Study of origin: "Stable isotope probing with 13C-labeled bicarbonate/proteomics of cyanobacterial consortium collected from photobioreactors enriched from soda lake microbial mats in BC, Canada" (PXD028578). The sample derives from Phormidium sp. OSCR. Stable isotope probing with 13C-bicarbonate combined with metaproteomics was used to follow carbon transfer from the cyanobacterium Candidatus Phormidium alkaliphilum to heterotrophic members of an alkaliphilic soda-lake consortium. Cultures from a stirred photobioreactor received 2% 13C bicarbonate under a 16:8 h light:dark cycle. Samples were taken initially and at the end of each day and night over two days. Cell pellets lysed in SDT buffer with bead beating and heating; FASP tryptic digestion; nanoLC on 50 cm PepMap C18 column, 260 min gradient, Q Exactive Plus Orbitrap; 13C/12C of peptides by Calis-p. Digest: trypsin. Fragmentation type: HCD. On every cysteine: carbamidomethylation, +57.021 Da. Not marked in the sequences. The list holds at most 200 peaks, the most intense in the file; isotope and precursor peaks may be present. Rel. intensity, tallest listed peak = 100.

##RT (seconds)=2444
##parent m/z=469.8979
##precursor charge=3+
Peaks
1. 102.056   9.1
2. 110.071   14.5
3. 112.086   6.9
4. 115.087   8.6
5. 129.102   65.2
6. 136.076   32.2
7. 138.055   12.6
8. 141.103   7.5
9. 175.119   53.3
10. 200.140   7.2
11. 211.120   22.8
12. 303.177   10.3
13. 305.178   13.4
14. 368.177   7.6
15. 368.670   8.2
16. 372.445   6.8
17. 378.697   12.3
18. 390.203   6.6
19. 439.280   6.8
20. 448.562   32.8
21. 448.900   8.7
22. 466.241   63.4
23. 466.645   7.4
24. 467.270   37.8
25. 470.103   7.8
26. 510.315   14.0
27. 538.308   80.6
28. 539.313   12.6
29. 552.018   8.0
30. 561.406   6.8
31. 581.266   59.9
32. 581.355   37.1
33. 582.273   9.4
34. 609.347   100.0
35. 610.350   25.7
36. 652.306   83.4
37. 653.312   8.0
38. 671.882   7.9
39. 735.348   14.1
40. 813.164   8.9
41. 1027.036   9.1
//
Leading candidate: ARPAAAAM[Oxidation]ADYQR
Confidence in the match: 99%
Modified residues: oxidation on M8 | Molecular formula: C58H94N20O19S | Explained intensity: 77% | Measured neutral mass: 1406.672 Da
Explained peaks:
- 609.347: b7
- 652.306: y5
- 538.308: b6
- 466.241: y3
- 581.266: y4
- 175.119: y1
- 467.270: b5
- 581.355: a7
- 448.562: parent-CH4SO^3
- 136.076: immonium Y
- 610.350: b7 isotope
- 211.120: b2-NH3
- 510.315: a6
- 305.178: b7^2
- 539.313: b6 isotope
- 378.697: b8^2
- 303.177: y2
- 582.273: y4 isotope
- 448.900: parent-CH4SO^3 isotope
- 653.312: y5 isotope
- 112.086: immonium R-NH3
- 439.280: a5